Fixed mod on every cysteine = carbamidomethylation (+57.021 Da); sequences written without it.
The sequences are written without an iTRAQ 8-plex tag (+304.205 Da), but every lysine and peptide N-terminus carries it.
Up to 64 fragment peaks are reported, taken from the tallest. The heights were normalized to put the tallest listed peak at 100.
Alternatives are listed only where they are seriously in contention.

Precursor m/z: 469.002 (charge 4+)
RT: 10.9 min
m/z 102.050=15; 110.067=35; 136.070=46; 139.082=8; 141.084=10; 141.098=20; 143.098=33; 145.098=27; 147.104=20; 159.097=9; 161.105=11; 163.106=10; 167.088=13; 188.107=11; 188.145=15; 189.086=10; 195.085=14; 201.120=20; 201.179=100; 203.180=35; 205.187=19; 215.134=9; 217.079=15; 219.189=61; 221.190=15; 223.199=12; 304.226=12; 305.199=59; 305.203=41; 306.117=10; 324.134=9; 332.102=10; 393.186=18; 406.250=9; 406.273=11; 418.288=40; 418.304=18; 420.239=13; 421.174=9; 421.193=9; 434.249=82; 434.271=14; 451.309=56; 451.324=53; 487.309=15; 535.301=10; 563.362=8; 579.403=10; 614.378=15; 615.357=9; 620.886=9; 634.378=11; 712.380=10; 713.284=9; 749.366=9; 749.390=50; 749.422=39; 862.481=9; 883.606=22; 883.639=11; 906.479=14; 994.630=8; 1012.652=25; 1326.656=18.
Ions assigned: 451.324: y1; 614.378: y2; 906.479: y4; 1326.656: y8; 434.249: b1
Matches: {"ELPEGHYEYK": "90%"}
Elemental formula: C72[13C]14H129N19[15N]2O25; Intensity explained: 13%; Bond coverage: 5 of 9; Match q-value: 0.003; Neutral mass: 1871.979 Da

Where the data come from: Species of origin: Arachis hypogaea. Sample conditions: run type: fraction series; material: shell; extract: high-pH reversed-phase peptide fraction; itraq channels: mixed treatment conditions. Proteins were cut into peptides with trypsin. The mass spectrometer used for acquisition was TripleTOF 5600.